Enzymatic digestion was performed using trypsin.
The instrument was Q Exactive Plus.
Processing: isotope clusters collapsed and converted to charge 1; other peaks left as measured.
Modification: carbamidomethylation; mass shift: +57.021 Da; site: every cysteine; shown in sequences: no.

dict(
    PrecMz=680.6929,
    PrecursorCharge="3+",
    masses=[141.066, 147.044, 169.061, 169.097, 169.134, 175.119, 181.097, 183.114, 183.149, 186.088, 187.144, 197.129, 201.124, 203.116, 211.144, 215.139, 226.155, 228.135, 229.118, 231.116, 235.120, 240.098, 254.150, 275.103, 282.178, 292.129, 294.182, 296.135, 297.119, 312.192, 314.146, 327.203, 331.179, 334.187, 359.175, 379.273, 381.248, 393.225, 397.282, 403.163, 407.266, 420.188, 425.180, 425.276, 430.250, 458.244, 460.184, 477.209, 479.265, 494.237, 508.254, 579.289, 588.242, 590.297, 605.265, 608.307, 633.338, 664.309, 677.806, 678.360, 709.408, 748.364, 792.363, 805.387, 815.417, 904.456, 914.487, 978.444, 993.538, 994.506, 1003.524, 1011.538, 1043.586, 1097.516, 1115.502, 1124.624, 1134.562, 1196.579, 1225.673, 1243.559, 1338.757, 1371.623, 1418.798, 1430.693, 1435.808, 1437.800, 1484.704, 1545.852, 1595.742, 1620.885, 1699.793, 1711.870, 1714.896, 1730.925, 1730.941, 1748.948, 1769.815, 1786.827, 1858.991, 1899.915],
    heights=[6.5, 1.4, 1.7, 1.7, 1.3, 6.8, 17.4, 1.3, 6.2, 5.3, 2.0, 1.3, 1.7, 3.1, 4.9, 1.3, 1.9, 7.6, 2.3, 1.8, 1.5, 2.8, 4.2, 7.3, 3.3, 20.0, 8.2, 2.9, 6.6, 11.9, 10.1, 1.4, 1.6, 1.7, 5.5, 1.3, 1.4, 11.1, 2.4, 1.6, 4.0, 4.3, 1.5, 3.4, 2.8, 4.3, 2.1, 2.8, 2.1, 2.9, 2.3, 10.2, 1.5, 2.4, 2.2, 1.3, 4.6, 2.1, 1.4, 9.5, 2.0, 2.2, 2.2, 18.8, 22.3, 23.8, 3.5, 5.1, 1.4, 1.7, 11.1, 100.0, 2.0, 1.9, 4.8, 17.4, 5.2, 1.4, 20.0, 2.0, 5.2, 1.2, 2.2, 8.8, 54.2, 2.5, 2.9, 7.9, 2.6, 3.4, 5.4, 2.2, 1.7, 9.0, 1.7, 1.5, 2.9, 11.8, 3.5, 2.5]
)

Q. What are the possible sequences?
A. YQQGQPLTLPVHVADAFR
How sure: 99%

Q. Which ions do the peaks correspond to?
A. 1011.54: y9, 1435.81: y13, 292.13: b2, 1124.62: y10, 312.19: internal PLT, 393.23: y3, 579.29: y5, 314.15: internal QQG, 678.36: y6, 294.18: internal PLT-H2O, 1545.85: y14-H2O, 275.10: b2-NH3, 175.12: y1, 183.15: internal PL-CO, 186.09: internal QG, 1338.76: y12, 211.14: internal PL, 420.19: b3, 1858.99: y17-H2O, 914.49: y8, 425.28: internal PLTL, 1620.89: y15, 477.21: b4, 508.25: y4, 605.27: b5, 460.18: b4-NH3, 187.14: internal LT-CO, 709.41: y13-H2O^2+, 994.51: y9-NH3, 1730.94: y16-H2O, 334.19: internal PVH, 403.16: b3-NH3, 588.24: b5-NH3, 1748.95: y16, 993.54: y9-H2O, 197.13: internal PV, 169.13: internal PV-CO, 215.14: internal LT

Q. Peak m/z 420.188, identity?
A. The ion at m/z 420.188 is b3, corresponding to the first 3 residues (YQQ), charge 1+.

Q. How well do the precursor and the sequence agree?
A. With a calculated m/z of 680.6936, the error comes to -1.0 ppm.